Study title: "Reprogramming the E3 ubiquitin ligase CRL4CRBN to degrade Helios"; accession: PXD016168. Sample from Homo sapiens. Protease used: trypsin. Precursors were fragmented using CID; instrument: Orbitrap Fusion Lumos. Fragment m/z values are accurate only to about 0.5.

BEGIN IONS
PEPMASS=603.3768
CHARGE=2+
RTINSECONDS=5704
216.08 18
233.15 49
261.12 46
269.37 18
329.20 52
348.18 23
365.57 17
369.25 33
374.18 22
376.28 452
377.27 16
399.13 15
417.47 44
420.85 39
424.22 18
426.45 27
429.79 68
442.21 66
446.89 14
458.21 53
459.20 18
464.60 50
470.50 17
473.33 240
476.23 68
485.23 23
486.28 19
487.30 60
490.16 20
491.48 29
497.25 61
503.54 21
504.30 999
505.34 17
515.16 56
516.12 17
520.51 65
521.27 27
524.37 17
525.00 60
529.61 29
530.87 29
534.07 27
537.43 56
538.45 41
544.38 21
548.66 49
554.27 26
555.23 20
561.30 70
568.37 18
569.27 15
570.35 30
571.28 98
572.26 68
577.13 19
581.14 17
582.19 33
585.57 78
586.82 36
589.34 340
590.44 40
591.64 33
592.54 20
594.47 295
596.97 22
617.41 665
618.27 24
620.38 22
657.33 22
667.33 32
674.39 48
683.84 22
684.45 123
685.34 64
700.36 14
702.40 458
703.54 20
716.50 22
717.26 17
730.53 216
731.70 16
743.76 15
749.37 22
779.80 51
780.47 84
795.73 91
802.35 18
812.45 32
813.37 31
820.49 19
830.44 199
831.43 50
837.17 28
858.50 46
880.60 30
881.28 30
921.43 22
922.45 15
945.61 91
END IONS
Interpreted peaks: {"y1 +K(+229.16)": 376.28, "y2 +Q": 504.30, "y3 +I": 617.41, "y4 +L": 730.53, "y5 +Q": 858.50, "y6 +S": 945.61, "y6^2": 473.33, "b2 +FL": 261.12, "b3 +S": 348.18, "b4 +Q": 476.23, "b5 +L": 589.34, "b6 +I": 702.40, "b7 +Q": 830.44, "y2-17": 487.30, "b4-18": 458.21, "b5-18": 571.28, "b6-18": 684.45, "b7-18": 812.45, "a2": 233.15, "parent-18^2": 594.47, "y1 13C": 377.27, "y2 13C": 505.34, "b5 13C": 590.44, "y3 13C": 618.27, "b6 13C": 703.54, "y4 13C": 731.70, "b7 13C": 831.43}
Peptide call: FLSQLIQK(+229.16) [99%]
Monoisotopic mass: 1204.7382 Da | Precursor mass error: +0.7 ppm | Bonds covered: 6 of 7 | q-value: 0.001 | From protein: RNA helicase aquarius (AQR, O60306)